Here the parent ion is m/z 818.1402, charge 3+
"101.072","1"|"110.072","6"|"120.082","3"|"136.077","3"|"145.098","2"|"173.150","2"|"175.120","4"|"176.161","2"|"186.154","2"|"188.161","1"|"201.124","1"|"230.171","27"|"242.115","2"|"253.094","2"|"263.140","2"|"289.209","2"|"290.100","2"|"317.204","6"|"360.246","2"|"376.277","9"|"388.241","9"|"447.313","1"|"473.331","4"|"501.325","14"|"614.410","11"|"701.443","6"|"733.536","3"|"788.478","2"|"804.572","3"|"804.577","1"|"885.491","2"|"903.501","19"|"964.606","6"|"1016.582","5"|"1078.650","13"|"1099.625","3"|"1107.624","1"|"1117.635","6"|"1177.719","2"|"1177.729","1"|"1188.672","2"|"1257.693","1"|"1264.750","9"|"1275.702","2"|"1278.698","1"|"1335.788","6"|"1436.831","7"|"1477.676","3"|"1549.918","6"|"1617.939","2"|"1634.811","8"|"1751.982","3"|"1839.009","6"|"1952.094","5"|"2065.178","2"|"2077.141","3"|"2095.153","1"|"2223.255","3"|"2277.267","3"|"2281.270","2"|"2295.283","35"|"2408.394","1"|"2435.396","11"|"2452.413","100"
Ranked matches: {"[TMT6plex]-SALLSSDITASVNC[Carbamidomethyl]AK[TMT6plex]K[TMT6plex]": 0.99}
Molecular formula: C97[13C]12H189N24[15N]3O33S; Bond coverage: 16 of 16; Protein: Lysozyme C (LYZ, P00698); Location: 99-115; Organism: Gallus gallus; Measured neutral mass: 2451.399 Da
Annotation:
2452.41 → p
230.17 → cleaved tag
903.50 → b7
501.33 → b3
1078.65 → y5
614.41 → b4
376.28 → y1
1264.75 → y7
388.24 → b2
1436.83 → y9
1549.92 → y10
701.44 → b5
1117.64 → b9
317.20 → b1
1335.79 → y8
964.61 → y4
1839.01 → y13
1952.09 → y14
1016.58 → b8
473.33 → a3
1099.63 → b9-H2O
1751.98 → y12
733.54 → y2
804.57 → y3
2077.14 → b16
2065.18 → y15
360.25 → a2
1177.72 → y6
788.48 → b6
885.49 → b7-H2O
289.21 → a1
1275.70 → b11
290.10 → internal-SSD
1188.67 → b10
1257.69 → b11-H2O
201.12 → internal-LS

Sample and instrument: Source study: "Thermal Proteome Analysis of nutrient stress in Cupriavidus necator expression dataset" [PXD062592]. Organism(s): Cupriavidus necator H16. The study examines how Cupriavidus necator H16 responds to nitrogen limitation, which induces PHA bioplastic production. Cells were grown 48 h in minimal gluconate medium with full or limited ammonium. They were compared by expression proteomics and by TMT-labelled thermal proteome profiling of intact cells across a heat gradient. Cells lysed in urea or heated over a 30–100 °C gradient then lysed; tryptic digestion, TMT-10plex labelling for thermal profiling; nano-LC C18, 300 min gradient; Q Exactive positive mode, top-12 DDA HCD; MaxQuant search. Sample conditions: strain: H16; material: cells. The protein sample was treated with trypsin for digestion. MS/MS acquired on Q Exactive. Multiply charged fragments may be listed at their singly charged m/z, since the data were charge-deconvoluted.